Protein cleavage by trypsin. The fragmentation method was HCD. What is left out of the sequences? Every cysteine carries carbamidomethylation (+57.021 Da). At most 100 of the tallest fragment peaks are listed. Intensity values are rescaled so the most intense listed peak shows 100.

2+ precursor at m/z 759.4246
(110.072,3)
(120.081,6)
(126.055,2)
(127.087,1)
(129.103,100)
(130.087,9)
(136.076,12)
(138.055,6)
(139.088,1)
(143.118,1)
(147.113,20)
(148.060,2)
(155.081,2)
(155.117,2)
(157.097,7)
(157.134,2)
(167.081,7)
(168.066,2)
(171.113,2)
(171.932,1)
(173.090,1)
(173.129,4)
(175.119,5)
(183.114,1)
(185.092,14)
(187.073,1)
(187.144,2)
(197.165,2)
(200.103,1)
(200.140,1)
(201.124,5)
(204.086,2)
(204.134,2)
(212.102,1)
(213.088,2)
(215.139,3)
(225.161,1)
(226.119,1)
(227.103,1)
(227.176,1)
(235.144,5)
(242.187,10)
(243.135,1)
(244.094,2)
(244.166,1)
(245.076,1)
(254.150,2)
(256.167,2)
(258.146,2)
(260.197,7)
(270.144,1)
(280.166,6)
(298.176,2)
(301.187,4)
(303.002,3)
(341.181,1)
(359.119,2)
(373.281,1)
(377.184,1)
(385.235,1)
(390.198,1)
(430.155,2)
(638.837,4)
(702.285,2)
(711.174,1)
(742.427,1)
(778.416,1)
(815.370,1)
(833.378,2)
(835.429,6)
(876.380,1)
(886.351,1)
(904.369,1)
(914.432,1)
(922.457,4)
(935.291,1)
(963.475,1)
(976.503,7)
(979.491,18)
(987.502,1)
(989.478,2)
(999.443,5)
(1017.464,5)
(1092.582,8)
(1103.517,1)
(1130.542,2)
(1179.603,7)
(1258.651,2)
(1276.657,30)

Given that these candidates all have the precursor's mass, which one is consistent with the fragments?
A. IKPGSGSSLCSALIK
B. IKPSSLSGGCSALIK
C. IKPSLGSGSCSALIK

Answer: C (IKPSLGSGSCSALIK). Match counts for b and y ions: 9 for A, 10 for B and 14 for C.

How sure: high, 99%
Matched peaks: 129.103 is y(1)-H2O; 130.087 is y(1)-NH3; 147.113 is y(1); 225.161 is b(2)-NH3; 242.187 is b(2); 258.146 is internal-SLG; 260.197 is y(2); 280.166 is internal-PSL-H2O; 298.176 is internal-PSL; 373.281 is y(3); 638.837 is y(13)++; 778.416 is y(7); 835.429 is y(8); 922.457 is y(9); 979.491 is y(10); 987.502 is b(10); 1092.582 is y(11); 1179.603 is y(12); 1258.651 is b(13); 1276.657 is y(13)